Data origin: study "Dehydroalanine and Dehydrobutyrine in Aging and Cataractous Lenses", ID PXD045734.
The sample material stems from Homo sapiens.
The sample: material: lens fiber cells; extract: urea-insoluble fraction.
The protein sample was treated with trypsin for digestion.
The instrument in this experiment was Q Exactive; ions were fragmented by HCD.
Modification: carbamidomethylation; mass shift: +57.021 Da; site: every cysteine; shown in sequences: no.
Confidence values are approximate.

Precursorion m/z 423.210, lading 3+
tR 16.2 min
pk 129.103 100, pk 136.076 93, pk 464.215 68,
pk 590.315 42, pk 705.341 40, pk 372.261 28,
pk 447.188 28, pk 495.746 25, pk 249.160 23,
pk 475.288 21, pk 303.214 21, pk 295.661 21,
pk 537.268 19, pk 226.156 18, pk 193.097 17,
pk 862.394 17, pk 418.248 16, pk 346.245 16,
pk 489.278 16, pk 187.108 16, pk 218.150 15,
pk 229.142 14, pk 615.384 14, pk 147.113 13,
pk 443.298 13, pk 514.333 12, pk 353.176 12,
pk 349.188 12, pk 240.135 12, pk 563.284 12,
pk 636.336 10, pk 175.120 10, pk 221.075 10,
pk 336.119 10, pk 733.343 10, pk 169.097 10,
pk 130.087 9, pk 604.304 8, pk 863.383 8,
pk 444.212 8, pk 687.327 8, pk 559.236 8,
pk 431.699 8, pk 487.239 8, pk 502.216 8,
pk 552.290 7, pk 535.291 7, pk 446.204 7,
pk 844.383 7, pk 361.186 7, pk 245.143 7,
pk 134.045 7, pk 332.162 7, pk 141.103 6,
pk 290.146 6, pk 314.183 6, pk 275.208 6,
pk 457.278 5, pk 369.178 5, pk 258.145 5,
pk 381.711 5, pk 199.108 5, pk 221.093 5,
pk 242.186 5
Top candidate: KGYN[Deamidated]VN[Deamidated]DEKAK 98%
Modifications: deamidation on N4 and deamidation on N6; Molecular formula: C54H86N14O21; Protein: Brain acid soluble protein 1 (BASP1, P80723); Protein positions: 10-20; Taxon: Homo sapiens; Stretches of unproven order: K1-Y3
Annotated peaks: y1-H2O = 129.103, y1-NH3 = 130.087, imm(Y) = 136.076, y1 = 147.113, b2-NH3 = 169.097, GY-CO internal = 193.097, y2 = 218.150, GY internal = 221.093, y4-H2O(2+) = 229.142, EK-H2O internal = 240.135, EK internal = 258.145, y5(2+) = 295.661, b3-NH3 = 332.162, GYN[Deamidated] internal = 336.119, y3 = 346.245, b3 = 349.188, y6(2+) = 353.176, DEKA internal = 444.212, b4-H2O = 446.204, b4-NH3 = 447.188, y4-H2O = 457.278, b4 = 464.215, y4 = 475.288, a5 = 535.291, b5 = 563.284, y5 = 590.315, y6-H2O = 687.327, y6 = 705.341